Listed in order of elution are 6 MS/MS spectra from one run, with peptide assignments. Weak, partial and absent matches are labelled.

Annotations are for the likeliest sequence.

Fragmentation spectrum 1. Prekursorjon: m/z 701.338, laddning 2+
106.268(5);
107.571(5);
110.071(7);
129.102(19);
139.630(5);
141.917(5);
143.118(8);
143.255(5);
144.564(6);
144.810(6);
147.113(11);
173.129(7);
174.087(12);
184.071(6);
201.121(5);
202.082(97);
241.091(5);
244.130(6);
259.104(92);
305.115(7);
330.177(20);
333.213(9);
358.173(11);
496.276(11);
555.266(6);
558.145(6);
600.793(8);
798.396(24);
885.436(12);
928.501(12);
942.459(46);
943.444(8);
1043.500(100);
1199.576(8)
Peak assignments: y1-18 (129.102) | y1 (147.113) | VT-28 internal (173.129) | a2 (174.087) | b2-18 (184.071) | VT internal (201.121) | b2 (202.082) | b3-18 (241.091) | SGV internal (244.130) | b3 (259.104) | a4 (330.177) | y3 (333.213) | b4 (358.173) | y4 (496.276) | y7 (798.396) | y8 (885.436) | y9 (942.459) | y10 (1043.500)
Proposed peptide: NSGVTGSSSQYSVK as its M+1 isotope (almost certain)
Molecular formula: C57H93N17O24 | Calculated monoisotopic mass: 1399.6579 Da | Stretches of unproven order: N1-S2, S8-Q10, S12-V13

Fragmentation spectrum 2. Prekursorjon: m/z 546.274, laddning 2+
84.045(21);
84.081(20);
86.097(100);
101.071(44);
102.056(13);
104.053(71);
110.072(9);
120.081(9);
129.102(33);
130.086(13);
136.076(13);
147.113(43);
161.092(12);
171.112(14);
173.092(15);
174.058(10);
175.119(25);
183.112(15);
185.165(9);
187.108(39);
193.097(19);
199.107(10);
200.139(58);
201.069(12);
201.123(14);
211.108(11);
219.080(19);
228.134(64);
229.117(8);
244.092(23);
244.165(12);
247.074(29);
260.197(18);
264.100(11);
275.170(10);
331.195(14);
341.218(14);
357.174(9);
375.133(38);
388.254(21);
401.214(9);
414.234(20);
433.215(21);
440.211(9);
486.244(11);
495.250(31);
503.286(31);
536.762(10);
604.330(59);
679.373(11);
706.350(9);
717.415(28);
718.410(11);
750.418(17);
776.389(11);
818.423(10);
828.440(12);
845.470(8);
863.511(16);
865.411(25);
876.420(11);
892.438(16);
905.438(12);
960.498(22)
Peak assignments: immonium Q-17 (84.045) | immonium K-17 (84.081) | immonium L/I (86.097) | immonium Q (101.071) | immonium M (104.053) | y1-18 (129.102) | y1-17 (130.086) | y1 (147.113) | a2 (219.080) | b2 (247.074) | y2 (260.197) | DQL internal (357.174) | b3 (375.133) | y3 (388.254) | y7-18^2 (414.234) | y4 (503.286) | y5 (604.330) | y6 (717.415) | y7-17 (828.440) | y7 (845.470) | y8 (960.498)
Proposed peptide: MDQLTN(deam)QLK (highly likely) / MDQLTNQ(deam)LK (less likely)
Localization is not certain.
Molecular formula: C45H78N12O17S | Calculated monoisotopic mass: 1090.5329 Da | Stretches of unproven order: none

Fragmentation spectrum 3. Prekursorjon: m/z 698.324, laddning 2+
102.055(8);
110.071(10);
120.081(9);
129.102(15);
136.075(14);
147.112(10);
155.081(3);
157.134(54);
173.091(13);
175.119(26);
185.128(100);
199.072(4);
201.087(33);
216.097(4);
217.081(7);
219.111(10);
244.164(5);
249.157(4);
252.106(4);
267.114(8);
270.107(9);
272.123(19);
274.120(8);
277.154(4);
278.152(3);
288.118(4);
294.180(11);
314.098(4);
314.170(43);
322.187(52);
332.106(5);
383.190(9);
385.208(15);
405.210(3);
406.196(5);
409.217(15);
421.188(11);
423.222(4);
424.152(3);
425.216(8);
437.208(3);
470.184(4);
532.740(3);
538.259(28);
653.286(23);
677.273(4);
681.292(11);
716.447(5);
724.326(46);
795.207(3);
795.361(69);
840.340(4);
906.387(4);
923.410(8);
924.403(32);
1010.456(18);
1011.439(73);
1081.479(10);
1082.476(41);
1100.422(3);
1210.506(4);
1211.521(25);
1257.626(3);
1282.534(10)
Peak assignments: immonium E (102.055) | immonium F (120.081) | a2 (157.134) | AE-28 internal (173.091) | y1 (175.119) | b2 (185.128) | SQ(deam)-18 internal (199.072) | AE internal (201.087) | SQ(deam) internal (217.081) | EAS-18 internal (270.107) | AEA internal (272.123) | EAS internal (288.118) | DES-18 internal (314.098) | b3 (314.170) | y2 (322.187) | DES internal (332.106) | b4 (385.208) | y3 (409.217) | y10-18^2 (532.740) | y4 (538.259) | y5 (653.286) | y6 (724.326) | y7 (795.361) | y8-18 (906.387) | y8 (924.403) | y9 (1011.439) | y10 (1082.476) | y11 (1211.521)
Proposed peptide: LAEASQ(deam)AADESFR (almost certain)
Molecular formula: C58H90N16O24 | Calculated monoisotopic mass: 1394.6314 Da | Stretches of unproven order: L1-A2

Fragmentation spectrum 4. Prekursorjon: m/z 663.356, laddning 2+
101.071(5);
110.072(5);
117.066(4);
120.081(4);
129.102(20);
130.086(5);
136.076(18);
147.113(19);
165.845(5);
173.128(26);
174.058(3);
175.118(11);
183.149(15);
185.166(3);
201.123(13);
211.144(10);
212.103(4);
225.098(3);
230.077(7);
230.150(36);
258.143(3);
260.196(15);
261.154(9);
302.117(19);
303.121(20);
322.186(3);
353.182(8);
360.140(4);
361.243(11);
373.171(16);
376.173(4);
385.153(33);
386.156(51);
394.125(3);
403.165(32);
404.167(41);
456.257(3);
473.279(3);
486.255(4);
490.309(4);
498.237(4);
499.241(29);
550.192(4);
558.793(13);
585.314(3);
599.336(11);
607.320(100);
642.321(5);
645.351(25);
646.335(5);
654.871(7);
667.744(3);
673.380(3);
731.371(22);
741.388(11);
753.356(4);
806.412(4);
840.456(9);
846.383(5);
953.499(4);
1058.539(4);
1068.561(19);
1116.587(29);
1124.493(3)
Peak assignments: immonium H (110.072) | a1 (117.066) | y1-18 (129.102) | y1-17 (130.086) | y1 (147.113) | y2-17 (201.123) | a2 (230.150) | b2 (258.143) | b3 (373.171) | y4 (456.257) | b4 (486.255) | y6 (642.321) | y7 (741.388) | y8 (840.456) | y10 (1068.561)
Proposed peptide: (cam)-SIDIVVGEHTAK (more likely than not)

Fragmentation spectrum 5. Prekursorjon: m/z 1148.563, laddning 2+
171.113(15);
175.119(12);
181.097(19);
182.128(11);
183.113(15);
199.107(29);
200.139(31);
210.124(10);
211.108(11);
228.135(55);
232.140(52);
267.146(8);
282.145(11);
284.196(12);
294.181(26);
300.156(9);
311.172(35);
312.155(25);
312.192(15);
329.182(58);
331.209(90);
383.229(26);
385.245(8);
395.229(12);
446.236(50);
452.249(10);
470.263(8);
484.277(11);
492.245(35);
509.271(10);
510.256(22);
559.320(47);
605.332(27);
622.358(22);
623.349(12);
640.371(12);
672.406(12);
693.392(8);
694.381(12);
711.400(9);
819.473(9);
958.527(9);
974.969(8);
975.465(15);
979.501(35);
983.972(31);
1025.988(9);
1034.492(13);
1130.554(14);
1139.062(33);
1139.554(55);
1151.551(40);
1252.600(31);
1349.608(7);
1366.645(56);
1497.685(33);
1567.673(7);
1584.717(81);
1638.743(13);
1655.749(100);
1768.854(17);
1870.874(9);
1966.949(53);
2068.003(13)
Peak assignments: TP-28 internal (171.113) | y1 (175.119) | TP-18 internal (181.097) | TP internal (199.107) | a2 (200.139) | b2-18 (210.124) | b2-17 (211.108) | b2 (228.135) | y2 (232.140) | TPT-18 internal (282.145) | PTI-18 internal (294.181) | TPT internal (300.156) | b3-18 (311.172) | b3-17 (312.155) | PTI internal (312.192) | b3 (329.182) | y3 (331.209) | PTIA internal (383.229) | y4 (446.236) | PTIAS internal (470.263) | b5-18 (509.271) | b5-17 (510.256) | y5 (559.320) | b6-18 (622.358) | b6 (640.371) | y6 (672.406) | b7-18 (693.392) | b7-17 (694.381) | b7 (711.400) | y7 (819.473) | y18-18^2 (974.969) | y18-17^2 (975.465) | y8 (979.501) | y18^2 (983.972) | y19-17^2 (1025.988) | y19^2 (1034.492) | parent-18^2 (1139.062) | parent-17^2 (1139.554) | y10 (1151.551) | y11 (1252.600) | y12-17 (1349.608) | y12 (1366.645) | y13 (1497.685) | y14 (1584.717) | y15 (1655.749) | y18 (1966.949)
Proposed peptide: QVTPTIASMNTGDC(cam)FILDVGR as its M+1 isotope (almost certain)
Molecular formula: C97H159N27O33S2 | Calculated monoisotopic mass: 2294.1035 Da | Stretches of unproven order: Q1-V2, P4-I6, G12-D13

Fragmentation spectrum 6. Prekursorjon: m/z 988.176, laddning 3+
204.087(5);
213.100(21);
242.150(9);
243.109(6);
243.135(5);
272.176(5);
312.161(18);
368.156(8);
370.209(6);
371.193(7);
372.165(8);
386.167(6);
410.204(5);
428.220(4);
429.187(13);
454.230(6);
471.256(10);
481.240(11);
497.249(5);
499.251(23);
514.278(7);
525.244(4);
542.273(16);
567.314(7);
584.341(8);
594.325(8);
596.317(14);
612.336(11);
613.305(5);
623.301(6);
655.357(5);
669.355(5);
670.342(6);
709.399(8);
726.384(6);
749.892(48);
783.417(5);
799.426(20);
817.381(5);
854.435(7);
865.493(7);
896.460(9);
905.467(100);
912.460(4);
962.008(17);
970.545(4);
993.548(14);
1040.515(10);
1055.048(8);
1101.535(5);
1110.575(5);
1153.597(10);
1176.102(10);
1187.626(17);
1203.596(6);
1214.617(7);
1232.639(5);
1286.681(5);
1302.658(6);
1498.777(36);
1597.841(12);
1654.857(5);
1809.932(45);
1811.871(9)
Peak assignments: y2 (213.100) | b3 (242.150) | GGQ internal (243.109) | LE internal (243.135) | b4 (371.193) | GQW internal (372.165) | b5-18 (410.204) | b5 (428.220) | GGQW internal (429.187) | a6 (471.256) | b6-18 (481.240) | b6 (499.251) | a7 (584.341) | y14^2 (594.325) | y7 (596.317) | b7 (612.336) | PDVPVD internal (623.301) | b8 (669.355) | y8 (709.399) | b9 (726.384) | y17^2 (749.892) | y18^2 (799.426) | b10 (854.435) | y10 (865.493) | y20-18^2 (896.460) | y20^2 (905.467) | y21^2 (962.008) | y12 (993.548) | b11 (1040.515) | y22^2 (1055.048) | y23-17^2 (1110.575) | b12 (1153.597) | y25^2 (1176.102) | y14 (1187.626) | y26^2 (1232.639) | y15 (1302.658) | y17 (1498.777) | y18 (1597.841) | y20 (1809.932)
Proposed peptide: GALEGALGGQWIPDVPVDGHGAGVIGGGIVGH (almost certain)
Molecular formula: C132H204N38O40 | Calculated monoisotopic mass: 2961.5097 Da | Stretches of unproven order: G1-L3, P13-D14, P16-V17, G19-H20, G21-A22, G23-V24, G26-V30, G31-H32

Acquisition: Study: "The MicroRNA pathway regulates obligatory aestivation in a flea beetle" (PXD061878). The biological material was derived from Psylliodes chrysocephalus. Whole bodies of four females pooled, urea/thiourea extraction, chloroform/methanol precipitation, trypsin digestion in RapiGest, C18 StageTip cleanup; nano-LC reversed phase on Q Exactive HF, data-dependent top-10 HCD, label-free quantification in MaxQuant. Peptides were produced with trypsin as the protease. Precursors were fragmented using HCD.